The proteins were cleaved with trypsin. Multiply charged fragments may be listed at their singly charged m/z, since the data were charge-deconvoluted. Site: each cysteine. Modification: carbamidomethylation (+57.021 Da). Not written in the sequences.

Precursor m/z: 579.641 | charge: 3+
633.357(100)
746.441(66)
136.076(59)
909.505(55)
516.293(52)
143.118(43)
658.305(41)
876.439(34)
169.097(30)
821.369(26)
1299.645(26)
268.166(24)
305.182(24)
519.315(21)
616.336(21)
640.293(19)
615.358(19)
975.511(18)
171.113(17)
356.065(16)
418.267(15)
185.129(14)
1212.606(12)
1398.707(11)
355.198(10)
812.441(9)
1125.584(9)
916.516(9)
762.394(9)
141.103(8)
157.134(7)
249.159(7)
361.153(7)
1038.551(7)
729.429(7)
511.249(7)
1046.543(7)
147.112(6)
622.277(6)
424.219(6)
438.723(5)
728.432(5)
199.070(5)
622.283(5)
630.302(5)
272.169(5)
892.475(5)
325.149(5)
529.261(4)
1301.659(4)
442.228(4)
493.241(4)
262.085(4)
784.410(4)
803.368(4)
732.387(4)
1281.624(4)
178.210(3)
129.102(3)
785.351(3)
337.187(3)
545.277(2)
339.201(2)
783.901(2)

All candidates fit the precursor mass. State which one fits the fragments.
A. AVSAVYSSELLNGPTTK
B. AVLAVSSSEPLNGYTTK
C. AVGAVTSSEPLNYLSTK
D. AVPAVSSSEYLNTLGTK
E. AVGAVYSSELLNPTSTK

Answer: D, AVPAVSSSEYLNTLGTK. Totals of matched b and y ions: 3 for A, 3 for B, 3 for C, 16 for D and 4 for E.

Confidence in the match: high
Annotation: 147.112 = y1, 305.182 = y3, 418.267 = y4, 519.315 = y5, 633.357 = y6, 746.441 = y7, 909.505 = y8, 1038.551 = y9, 1125.584 = y10, 1212.606 = y11, 1299.645 = y12, 1398.707 = y13, 783.901 = y15^2, 171.113 = b2, 268.166 = b3, 339.201 = b4, 129.102 = y1-18, 616.336 = y6-17, 728.432 = y7-18, 892.475 = y8-17, 1281.624 = y12-18, 143.118 = a2, 141.103 = int. PA-28, 169.097 = int. PA, 355.198 = int. PAVS, 442.228 = int. PAVSS, 529.261 = int. PAVSSS, 136.076 = imm(Y)